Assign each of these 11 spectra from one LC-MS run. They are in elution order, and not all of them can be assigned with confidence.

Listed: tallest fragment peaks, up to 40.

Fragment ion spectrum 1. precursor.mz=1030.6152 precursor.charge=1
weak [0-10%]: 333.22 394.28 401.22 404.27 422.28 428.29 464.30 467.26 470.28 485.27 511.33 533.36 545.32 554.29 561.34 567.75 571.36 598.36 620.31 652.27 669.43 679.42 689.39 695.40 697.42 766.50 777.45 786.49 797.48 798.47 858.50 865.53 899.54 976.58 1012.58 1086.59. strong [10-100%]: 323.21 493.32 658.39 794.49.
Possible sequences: {"PFKPPKVAF": 0.99}
Modified residues: none
Calculated mass: 1029.6011 Da
Explained intensity: 70%
Fragment ions: 658.39 (y6) | 794.49 (b7) | 493.32 (int(PPKVA)) | 323.21 (int(KPP)) | 561.34 (y5) | 865.53 (b8) | 786.49 (y7) | 422.28 (int(PPKV)) | 470.28 (b4) | 766.50 (a7) | 1012.58 (p-H2O)

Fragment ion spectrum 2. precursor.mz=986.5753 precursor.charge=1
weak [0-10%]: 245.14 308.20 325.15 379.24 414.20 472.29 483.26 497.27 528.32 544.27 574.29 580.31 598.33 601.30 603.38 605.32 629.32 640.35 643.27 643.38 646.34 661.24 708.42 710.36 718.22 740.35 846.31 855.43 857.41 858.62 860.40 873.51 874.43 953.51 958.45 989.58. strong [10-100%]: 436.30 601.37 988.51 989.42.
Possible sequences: {"SANIPPLKF": 0.90}
Modified residues: none
Calculated mass: 985.5597 Da
Explained intensity: 38%
Species: Homo sapiens
Fragment ions: 601.37 (y5) | 436.30 (int(PPLK)) | 483.26 (b5) | 580.31 (b6) | 308.20 (int(IPP))

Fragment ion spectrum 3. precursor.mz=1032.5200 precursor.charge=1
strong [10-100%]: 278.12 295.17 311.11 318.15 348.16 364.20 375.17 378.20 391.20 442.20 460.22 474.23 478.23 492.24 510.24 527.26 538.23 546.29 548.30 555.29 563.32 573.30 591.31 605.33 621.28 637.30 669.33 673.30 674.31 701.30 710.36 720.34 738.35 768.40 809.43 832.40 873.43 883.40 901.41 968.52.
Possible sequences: {"TVYGGLM(ox)YI": 0.95}
Modified residues: oxidation on M7
Calculated mass: 1031.4998 Da
Explained intensity: 66%
Species: Homo sapiens
Fragment ions: 832.40 (y7) | 738.35 (b7) | 442.20 (y3) | 573.30 (b6-H2O) | 591.31 (b6) | 720.34 (b7-H2O) | 669.33 (y6) | 375.17 (int(GGLM(ox))) | 563.32 (a6) | 768.40 (y7-CH4SO) | 968.52 (p-CH4SO) | 710.36 (a7) | 295.17 (y2) | 278.12 (int(YGG)) | 478.23 (b5) | 555.29 (y4) | 460.22 (b5-H2O) | 311.11 (int(M(ox)Y)) | 605.33 (y6-CH4SO) | 901.41 (b8) | 318.15 (int(GLM(ox))) | 391.20 (int(YGGL)) | 883.40 (b8-H2O) | 378.20 (y3-CH4SO) | 873.43 (a8) | 548.30 (y5-CH4SO)

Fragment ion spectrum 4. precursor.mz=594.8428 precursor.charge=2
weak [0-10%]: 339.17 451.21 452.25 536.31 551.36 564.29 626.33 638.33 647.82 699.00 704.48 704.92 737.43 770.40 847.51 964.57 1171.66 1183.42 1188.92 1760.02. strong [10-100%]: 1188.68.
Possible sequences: {"(pyro)-QINLWKIYK": 0.90}
Modified residues: cyclisation to pyroglutamate on the N-terminus
Calculated mass: 1187.6703 Da
Explained intensity: 84%
Species: Homo sapiens
Fragment ions: 1188.68 (p) | 737.43 (y5) | 339.17 (b3) | 452.25 (b4) | 964.57 (y7) | 551.36 (y4) | 638.33 (b5)

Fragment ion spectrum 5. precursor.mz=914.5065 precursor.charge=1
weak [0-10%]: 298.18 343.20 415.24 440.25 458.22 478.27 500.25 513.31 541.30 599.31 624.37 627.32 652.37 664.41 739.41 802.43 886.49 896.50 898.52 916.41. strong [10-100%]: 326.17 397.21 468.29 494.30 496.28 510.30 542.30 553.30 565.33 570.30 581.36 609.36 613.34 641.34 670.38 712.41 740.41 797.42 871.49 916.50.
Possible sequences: {"LMPDIAVGV": 0.99}
Modified residues: none
Calculated mass: 913.4943 Da
Explained intensity: 63%
Species: Homo sapiens
Fragment ions: 670.38 (y7) | 496.28 (int(PDIAV)) | 740.41 (b7) | 326.17 (int(PDI)) | 641.34 (b6) | 397.21 (int(PDIA)) | 570.30 (b5) | 797.42 (b8) | 542.30 (a5) | 553.30 (int(PDIAVG)) | 613.34 (a6) | 712.41 (a7) | 896.50 (p-H2O) | 652.37 (y7-H2O)

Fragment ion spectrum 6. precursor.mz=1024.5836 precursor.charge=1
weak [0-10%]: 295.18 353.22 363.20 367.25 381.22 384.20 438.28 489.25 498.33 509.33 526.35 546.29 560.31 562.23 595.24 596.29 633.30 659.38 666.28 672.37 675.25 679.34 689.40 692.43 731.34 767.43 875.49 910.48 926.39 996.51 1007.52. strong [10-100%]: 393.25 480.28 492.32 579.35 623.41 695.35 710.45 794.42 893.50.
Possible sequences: {"WQSPPVVVI": 0.99}
Modified residues: none
Calculated mass: 1023.5753 Da
Explained intensity: 59%
Species: Homo sapiens
Fragment ions: 623.41 (y6) | 794.42 (b7) | 695.35 (b6) | 710.45 (y7) | 893.50 (b8) | 393.25 (int(PPVV)) | 492.32 (int(PPVVV)) | 381.22 (int(SPPV)) | 692.43 (y7-H2O) | 596.29 (b5) | 526.35 (y5) | 875.49 (b8-H2O)

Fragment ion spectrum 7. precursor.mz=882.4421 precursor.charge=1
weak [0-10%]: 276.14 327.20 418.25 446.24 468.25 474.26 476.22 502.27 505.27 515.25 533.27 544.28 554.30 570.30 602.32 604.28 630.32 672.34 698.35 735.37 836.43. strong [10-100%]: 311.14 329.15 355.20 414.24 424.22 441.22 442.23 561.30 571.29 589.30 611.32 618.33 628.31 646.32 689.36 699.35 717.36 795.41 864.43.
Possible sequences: {"SPSGIFGAF": 0.85, "SSPGLFGAF": 0.10}
The fragments do not clearly separate these candidates.
Modified residues: none
Calculated mass: 881.4283 Da
Explained intensity: 87%
Species: Homo sapiens
Fragment ions (first sequence): 717.36 (b8) | 442.23 (b5) | 589.30 (b6) | 414.24 (a5) | 646.32 (b7) | 561.30 (a6) | 689.36 (a8) | 329.15 (b4) | 699.35 (b8-H2O) | 571.29 (b6-H2O) | 628.31 (b7-H2O) | 441.22 (y4) | 864.43 (p-H2O) | 424.22 (b5-H2O) | 795.41 (y8) | 355.20 (int(PSGI)) | 311.14 (b4-H2O) | 618.33 (a7) | 611.32 (y6) | 554.30 (y5) | 502.27 (int(PSGIF)) | 698.35 (y7) | 276.14 (y3-H2O)

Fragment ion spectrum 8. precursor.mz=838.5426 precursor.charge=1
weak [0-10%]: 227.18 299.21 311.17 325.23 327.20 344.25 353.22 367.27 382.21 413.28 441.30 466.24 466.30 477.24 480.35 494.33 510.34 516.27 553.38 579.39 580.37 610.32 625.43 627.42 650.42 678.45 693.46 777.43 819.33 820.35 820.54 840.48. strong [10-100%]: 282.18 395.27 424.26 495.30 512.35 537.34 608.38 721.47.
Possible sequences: {"AAAIPALLV": 0.99}
Modified residues: none
Calculated mass: 837.5324 Da
Explained intensity: 77%
Species: Homo sapiens
Fragment ions: 512.35 (y5) | 608.38 (b7) | 495.30 (b6) | 395.27 (int(IPAL)) | 282.18 (int(AIP)) | 721.47 (b8) | 424.26 (b5) | 327.20 (b4) | 299.21 (a4) | 625.43 (y6) | 353.22 (int(AAIP)) | 344.25 (y3) | 693.46 (a8) | 227.18 (int(LL))

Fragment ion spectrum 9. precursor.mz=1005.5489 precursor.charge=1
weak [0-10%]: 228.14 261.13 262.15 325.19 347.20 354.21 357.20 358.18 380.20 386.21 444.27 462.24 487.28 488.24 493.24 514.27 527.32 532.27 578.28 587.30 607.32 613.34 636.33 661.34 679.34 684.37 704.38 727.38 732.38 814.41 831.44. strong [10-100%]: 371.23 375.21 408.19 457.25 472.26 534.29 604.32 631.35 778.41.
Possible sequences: {"NIFPYPVGV": 0.99}
Modified residues: none
Calculated mass: 1004.5331 Da
Explained intensity: 77%
Species: Homo sapiens
Fragment ions: 371.23 (y4) | 631.35 (y6) | 778.41 (y7) | 375.21 (b3) | 534.29 (y5) | 472.26 (b4) | 457.25 (int(PYPV)) | 408.19 (int(FPY)) | 358.18 (int(PYP)) | 831.44 (b7) | 228.14 (b2) | 732.38 (b6) | 261.13 (int(PY)) | 514.27 (int(PYPVG)) | 444.27 (a4) | 704.38 (a6) | 814.41 (b7-NH3)

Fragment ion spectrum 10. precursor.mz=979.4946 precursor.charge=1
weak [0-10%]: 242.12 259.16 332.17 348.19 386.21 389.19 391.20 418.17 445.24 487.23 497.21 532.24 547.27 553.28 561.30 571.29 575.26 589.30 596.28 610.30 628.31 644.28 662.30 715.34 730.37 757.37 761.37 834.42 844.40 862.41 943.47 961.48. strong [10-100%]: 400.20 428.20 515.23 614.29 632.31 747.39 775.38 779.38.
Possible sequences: {"SIFPSGWSV": 0.99}
Modified residues: none
Calculated mass: 978.4811 Da
Explained intensity: 81%
Species: Homo sapiens
Fragment ions: 632.31 (y6) | 779.38 (y7) | 775.38 (b7) | 428.20 (int(PSGW)) | 747.39 (a7) | 515.23 (int(PSGWS)) | 614.29 (y6-H2O) | 589.30 (b6) | 862.41 (b8) | 757.37 (b7-H2O) | 571.29 (b6-H2O) | 348.19 (b3) | 761.37 (y7-H2O) | 834.42 (a8) | 844.40 (b8-H2O) | 445.24 (b4) | 332.17 (int(FPS)) | 418.17 (int(SGWS)) | 391.20 (y3) | 961.48 (p-H2O) | 242.12 (int(PSG)) | 389.19 (int(FPSG)) | 561.30 (a6)

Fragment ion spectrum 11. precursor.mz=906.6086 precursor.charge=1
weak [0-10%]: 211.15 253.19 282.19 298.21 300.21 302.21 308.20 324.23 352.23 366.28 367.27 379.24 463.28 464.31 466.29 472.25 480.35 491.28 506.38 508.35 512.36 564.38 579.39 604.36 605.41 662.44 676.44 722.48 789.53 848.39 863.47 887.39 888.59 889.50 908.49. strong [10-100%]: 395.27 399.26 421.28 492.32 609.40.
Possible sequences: {"ALIPIPLAV": 0.70, "LLAPLPGLL": 0.15, "LPLALPAVL": 0.10}
The fragments do not clearly separate these candidates.
Fragment ions (first sequence): 399.26 (y4) | 609.40 (y6) | 395.27 (b4) | 492.32 (int(PIPLA)) | 421.28 (int(IPIP)) | 282.19 (int(PLA)) | 722.48 (y7) | 508.35 (b5) | 367.27 (a4) | 605.41 (b6) | 789.53 (b8) | 480.35 (a5) | 298.21 (b3) | 302.21 (y3) | 308.20 (int(PIP)) | 324.23 (int(LIP)) | 211.15 (int(IP))

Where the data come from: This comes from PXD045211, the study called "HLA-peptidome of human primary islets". The sample material stems from Homo sapiens. Experimental condition: material: pancreatic islets; clinical group: non-diabetic donor; treatment: none (untreated); extract: HLA class I-bound peptides (W6/32 immunoprecipitation). No digest: the peptides were measured without adding a protease. The instrument was timsTOF SCP.